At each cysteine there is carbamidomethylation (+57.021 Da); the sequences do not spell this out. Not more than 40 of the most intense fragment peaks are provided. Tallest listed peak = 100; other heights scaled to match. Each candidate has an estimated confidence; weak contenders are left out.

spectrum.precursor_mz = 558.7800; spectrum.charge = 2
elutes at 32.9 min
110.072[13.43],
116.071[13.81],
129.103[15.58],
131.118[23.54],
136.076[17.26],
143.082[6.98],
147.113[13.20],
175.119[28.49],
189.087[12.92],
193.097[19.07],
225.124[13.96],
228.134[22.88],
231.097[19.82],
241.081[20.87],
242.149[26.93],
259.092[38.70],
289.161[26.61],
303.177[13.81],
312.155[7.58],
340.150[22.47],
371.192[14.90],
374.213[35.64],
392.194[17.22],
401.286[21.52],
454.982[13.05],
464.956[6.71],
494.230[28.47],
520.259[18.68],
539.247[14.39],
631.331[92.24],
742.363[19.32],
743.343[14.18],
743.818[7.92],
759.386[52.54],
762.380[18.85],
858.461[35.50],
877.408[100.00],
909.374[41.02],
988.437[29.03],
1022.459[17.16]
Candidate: EEVQAWAQR, probability 90%
PTMs: none
Mass error: +8.5 ppm
Bond coverage: 6 of 8
Protein: Small ribosomal subunit protein mS26 (MRPS26, Q9BYN8)
Position in protein: 144-152
Peak annotations: 175.12 is y1 | 303.18 is y2 | 374.21 is y3 | 631.33 is y5 | 759.39 is y6 | 858.46 is y7 | 259.09 is b2 | 743.34 is b6 | 742.36 is y6-17 | 241.08 is b2-18 | 340.15 is b3-18 | 539.25 is b5-18 | 231.10 is a2 | 228.13 is internal-VQ

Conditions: The material is from Homo sapiens. For these spectra the fragmentation method was HCD.